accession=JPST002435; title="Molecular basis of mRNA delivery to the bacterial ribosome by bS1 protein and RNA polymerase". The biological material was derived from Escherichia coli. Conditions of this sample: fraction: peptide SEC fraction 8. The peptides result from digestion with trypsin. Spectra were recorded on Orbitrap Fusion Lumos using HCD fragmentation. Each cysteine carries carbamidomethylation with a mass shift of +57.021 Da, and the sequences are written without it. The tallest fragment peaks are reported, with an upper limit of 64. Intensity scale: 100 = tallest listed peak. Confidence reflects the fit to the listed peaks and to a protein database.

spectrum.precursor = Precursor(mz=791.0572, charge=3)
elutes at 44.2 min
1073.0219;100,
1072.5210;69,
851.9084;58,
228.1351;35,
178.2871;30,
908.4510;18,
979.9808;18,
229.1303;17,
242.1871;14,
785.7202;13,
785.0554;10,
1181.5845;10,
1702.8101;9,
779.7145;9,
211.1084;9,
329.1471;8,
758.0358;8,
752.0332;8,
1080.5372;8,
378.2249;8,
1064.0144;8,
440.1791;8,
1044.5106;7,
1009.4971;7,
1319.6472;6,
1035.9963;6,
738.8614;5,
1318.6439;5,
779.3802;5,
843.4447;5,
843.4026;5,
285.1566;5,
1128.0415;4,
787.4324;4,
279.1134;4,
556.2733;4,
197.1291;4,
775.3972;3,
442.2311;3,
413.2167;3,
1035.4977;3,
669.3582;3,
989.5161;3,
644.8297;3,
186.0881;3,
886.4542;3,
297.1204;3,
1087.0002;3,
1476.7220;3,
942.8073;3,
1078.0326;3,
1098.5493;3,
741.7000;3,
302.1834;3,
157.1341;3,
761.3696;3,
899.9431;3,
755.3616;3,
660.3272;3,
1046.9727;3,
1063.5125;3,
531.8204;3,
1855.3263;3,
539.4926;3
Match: VQGQE[Methyl]LPESAHTASFAEIESAR
Posterior probability: 0.90
PTMs: methylation on E5
Chemical formula: C101H159N29O37
Theoretical neutral mass: 2370.1452 Da
Error: +1.9 ppm
Protein's organism: Escherichia coli
Order not fixed by the main ion series: P7-E8, S9-A10, S14-F15, A16-S20, A21-R22
Fragment annotation: y7 (775.3972); y9 +SF (1009.4971); y10 +A (1080.5372); y11 +T (1181.5845); y12 +H (1318.6439); y14 +SA (1476.7220); y14²⁺ (738.8614); y16 +PE (1702.8101); y16²⁺ (851.9084); y17²⁺ +L (908.4510); y18²⁺ +E[Methyl] (979.9808); y20²⁺ +GQ (1072.5210); y21³⁺ +Q (758.0358); b2 +VQ (228.1351); b3 +G (285.1566); b4 +Q (413.2167); b5 +E[Methyl] (556.2733); b6 +L (669.3582); b20²⁺ (1063.5125); y2-NH3 (229.1303); y16-NH3²⁺ (843.4026); y17-NH3²⁺ (899.9431); y20-NH3²⁺ (1064.0144); y21-NH3²⁺ (1128.0415); b2-NH3 (211.1084); p-H2O³⁺ (785.0554); QG internal (186.0881); GQE[Methyl] internal (329.1471); GQE[Methyl]L internal (442.2311); y20²⁺ 13C (1073.0219); y12 13C (1319.6472)